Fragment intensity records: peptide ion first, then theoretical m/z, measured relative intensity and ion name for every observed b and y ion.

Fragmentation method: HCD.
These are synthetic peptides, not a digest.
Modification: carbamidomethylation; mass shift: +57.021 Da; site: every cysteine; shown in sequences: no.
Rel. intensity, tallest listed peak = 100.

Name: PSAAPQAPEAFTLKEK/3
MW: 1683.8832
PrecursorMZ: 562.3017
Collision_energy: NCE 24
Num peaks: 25
147.113 11 y1
185.092 9 b2
256.129 9 b3
276.155 3 y2
327.166 24 b4
383.229 4 y6(2+)
418.747 6 y7(2+)
483.269 2 y8(2+)
531.795 100 y9(2+)
552.278 25 b6
567.314 14 y10(2+)
618.382 6 y5
623.315 36 b7
679.869 58 y12(2+)
715.388 12 y13(2+)
750.906 19 y14(2+)
765.451 10 y6
769.896 5 b15(2+)
794.422 29 y15(2+)
836.488 11 y7
849.410 4 b9
920.447 3 b10
965.530 7 y8
1062.583 25 y9
1133.620 5 y10

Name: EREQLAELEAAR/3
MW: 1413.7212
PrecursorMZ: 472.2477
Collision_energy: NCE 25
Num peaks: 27
175.119 9 y1
223.622 1 y4(2+)
246.156 12 y2
272.130 8 b4(2+)
280.164 16 y5(2+)
286.151 2 b2
317.193 50 y3
328.672 15 b5(2+)
344.685 1 y6(2+)
364.190 14 b6(2+)
380.203 2 y7(2+)
415.194 3 b3
428.712 12 b7(2+)
436.745 1 y8(2+)
446.236 100 y4
485.254 4 b8(2+)
543.252 53 b4
549.775 2 b9(2+)
559.320 80 y5
585.293 1 b10(2+)
656.336 60 b5
688.362 87 y6
727.373 37 b6
759.400 26 y7
856.416 54 b7
872.484 1 y8
969.500 5 b8

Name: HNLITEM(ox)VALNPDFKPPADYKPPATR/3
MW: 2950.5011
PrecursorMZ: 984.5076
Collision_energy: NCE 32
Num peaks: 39
175.119 7 y1
252.109 25 b2
276.167 11 y2
365.193 15 b3
428.205 5 b7(2+)
477.739 5 b8(2+)
478.277 14 b4
513.258 4 b9(2+)
541.309 26 y5
558.296 11 y10(2+)
579.325 4 b5
606.822 82 y11(2+)
669.404 4 y6
670.870 3 y12(2+)
708.367 5 b6
744.404 8 y13(2+)
832.468 25 y7
850.444 11 y15(2+)
855.403 13 b7
907.465 7 y16(2+)
947.495 6 y8
954.471 9 b8
999.526 6 y18(2+)
1018.532 4 y9
1025.508 15 b9
1049.060 5 y19(2+)
1115.584 18 y10
1138.593 12 b10
1206.107 9 b21(2+)
1212.637 100 y11
1237.623 7 y22(2+)
1252.635 18 b11
1254.633 3 b22(2+)
1294.165 4 y23(2+)
1340.732 7 y12
1602.828 4 y14
1611.784 3 b14
1699.880 8 y15
1739.879 5 b15

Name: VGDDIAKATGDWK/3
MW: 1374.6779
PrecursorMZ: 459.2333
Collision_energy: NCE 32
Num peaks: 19
147.113 31 y1
157.097 14 b2
272.124 4 b3
333.192 100 y2
387.151 6 b4
403.214 6 y7(2+)
438.732 7 y8(2+)
448.219 3 y3
495.274 7 y9(2+)
505.241 10 y4
552.788 14 y10(2+)
606.288 21 y5
610.301 7 y11(2+)
638.812 59 y12(2+)
677.325 46 y6
805.420 31 y7
876.457 46 y8
989.541 3 y9
1104.568 3 y10

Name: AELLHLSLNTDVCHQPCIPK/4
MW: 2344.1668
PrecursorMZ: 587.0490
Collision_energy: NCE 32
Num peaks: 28
147.113 37 y1
201.087 56 b2
244.166 100 y2
314.171 5 b3
339.203 4 b6(2+)
357.250 7 y3
440.229 13 y7(2+)
496.282 8 b9(2+)
517.280 8 y4
520.244 16 y8(2+)
535.268 6 b14(3+)
564.314 5 b5
569.778 16 y9(2+)
614.333 40 y5
627.292 11 y10(2+)
640.314 28 y16(3+)
677.816 12 y11(2+)
678.008 8 y17(3+)
715.703 17 y18(3+)
734.837 13 y12(2+)
742.392 11 y6
758.717 7 y19(3+)
764.430 14 b7
834.895 17 y14(2+)
879.451 8 y7
891.437 18 y15(2+)
959.967 8 y16(2+)
1039.481 7 y8

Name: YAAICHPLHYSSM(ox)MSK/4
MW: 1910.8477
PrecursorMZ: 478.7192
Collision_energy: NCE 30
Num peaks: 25
147.113 26 y1
234.145 20 y2
235.108 59 b2
306.145 4 b3
365.185 7 y3
425.178 4 y7(2+)
445.206 4 y11(3+)
493.707 31 y8(2+)
498.549 27 y12(3+)
532.261 7 b9(2+)
536.244 30 y13(3+)
550.249 4 y9(2+)
559.923 59 y14(3+)
583.602 45 y15(3+)
598.776 65 y10(2+)
667.305 52 y11(2+)
686.285 52 y6
716.318 15 b6
747.320 100 y12(2+)
803.862 37 y13(2+)
839.381 5 y14(2+)
839.862 11 b14(2+)
849.348 52 y7
986.407 18 y8
1196.544 30 y10

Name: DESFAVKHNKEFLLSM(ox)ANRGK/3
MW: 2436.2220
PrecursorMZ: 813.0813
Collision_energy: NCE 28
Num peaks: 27
147.113 16 y1
204.134 7 y2
245.077 49 b2
332.109 44 b3
390.195 8 y7(2+)
474.278 11 y4
479.177 9 b4
545.315 23 y5
550.214 35 b5
578.791 20 b10(2+)
643.312 27 b11(2+)
649.283 19 b6
692.351 27 y6
705.382 10 y12(2+)
716.846 22 b12(2+)
773.388 58 b13(2+)
779.383 85 y7
829.930 64 b14(2+)
830.933 100 y14(2+)
873.446 15 b15(2+)
892.467 61 y8
894.981 30 y15(2+)
944.515 20 y16(2+)
980.033 16 y17(2+)
1005.551 15 y9
1053.568 12 y18(2+)
1152.619 21 y10

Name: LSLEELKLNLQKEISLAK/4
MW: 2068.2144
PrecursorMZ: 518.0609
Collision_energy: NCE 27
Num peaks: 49
147.113 2 y1
201.123 13 b2
218.150 1 y2
266.179 1 y5(2+)
314.207 1 b3
331.234 1 y3
394.747 1 y7(2+)
407.239 1 b7(2+)
418.266 1 y4
443.250 1 b4
458.777 1 y8(2+)
462.289 1 y12(3+)
463.781 1 b8(2+)
499.984 4 y13(3+)
513.631 1 b13(3+)
515.319 1 y9(2+)
520.803 1 b9(2+)
531.350 1 y5
542.998 2 y14(3+)
572.340 1 y10(2+)
577.345 1 b10(2+)
580.336 5 b15(3+)
586.012 11 y15(3+)
618.031 2 b16(3+)
623.707 52 y16(3+)
628.882 4 y11(2+)
641.374 1 b11(2+)
641.710 1 b17(3+)
652.717 100 y17(3+)
660.393 3 y6
685.377 1 b6
692.930 3 y12(2+)
705.422 1 b12(2+)
749.472 3 y13(2+)
769.943 1 b13(2+)
788.488 2 y7
813.472 1 b7
813.993 6 y14(2+)
826.485 1 b14(2+)
870.001 2 b15(2+)
878.514 7 y15(2+)
916.546 1 y8
926.543 1 b16(2+)
926.556 1 b8
1029.630 1 y9
1040.599 1 b9
1143.673 1 y10
1153.683 1 b10
1256.757 1 y11

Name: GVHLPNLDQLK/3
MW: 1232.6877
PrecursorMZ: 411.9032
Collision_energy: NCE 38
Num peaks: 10
147.113 30 y1
157.097 3 b2
260.197 24 y2
294.156 100 b3
388.255 8 y3
407.240 47 b4
503.282 39 y4
504.293 11 b5
616.366 11 y5
618.336 8 b6

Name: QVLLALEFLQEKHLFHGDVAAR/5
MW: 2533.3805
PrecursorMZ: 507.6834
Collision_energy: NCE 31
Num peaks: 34
175.119 11 y1
228.134 17 b2
246.156 3 y2
317.193 8 y3
341.218 18 b3
363.188 41 y7(2+)
374.865 3 y10(3+)
416.262 17 y4
417.563 2 y11(3+)
436.722 11 y8(2+)
454.302 20 b4
493.264 10 y9(2+)
503.264 20 y13(3+)
525.340 44 b5
531.289 6 y5
540.958 50 y14(3+)
561.794 23 y10(2+)
588.310 37 y6
589.981 100 y15(3+)
625.841 16 y11(2+)
632.995 98 y16(3+)
638.424 6 b6
670.690 28 y17(3+)
690.363 21 y12(2+)
694.369 28 y18(3+)
725.369 19 y7
732.064 3 y19(3+)
754.392 23 y13(2+)
810.934 17 y14(2+)
872.437 13 y8
884.468 8 y15(2+)
948.989 2 y16(2+)
985.521 6 y9
1122.580 3 y10